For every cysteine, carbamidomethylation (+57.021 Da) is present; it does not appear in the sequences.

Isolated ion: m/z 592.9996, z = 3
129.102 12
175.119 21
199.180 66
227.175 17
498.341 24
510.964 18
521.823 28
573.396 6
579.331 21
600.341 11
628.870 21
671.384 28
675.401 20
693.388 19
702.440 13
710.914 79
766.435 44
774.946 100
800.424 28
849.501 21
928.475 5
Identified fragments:
800.424 b7
671.384 b6
849.501 y7
702.440 y6
129.102 y1-H2O
600.341 b5
573.396 y5
928.475 b8
Proposed sequence: TRLQTAEQFESILLK (confidence 90%)
Modifications: none; Molecular formula: C79H133N21O25; Share of listed intensity explained: 21%; Cleavages seen: 6 of 14; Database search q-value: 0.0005; Protein match: Probable efflux pump membrane transporter TtgB (ttgB, Q88N31); Measured neutral mass: 1775.977 Da; Order not fixed by the main ion series: T1-T5, S11-K15

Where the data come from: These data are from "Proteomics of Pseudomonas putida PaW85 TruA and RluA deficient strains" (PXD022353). organism=Pseudomonas putida KT2440. Conditions of this sample: strain: PaW85 (KT2440 isogenic); material: whole cells; genotype: wild type; medium: M9 glucose + casamino acids; time: mid-log phase. Digest: trypsin. Instrument: LTQ Orbitrap XL.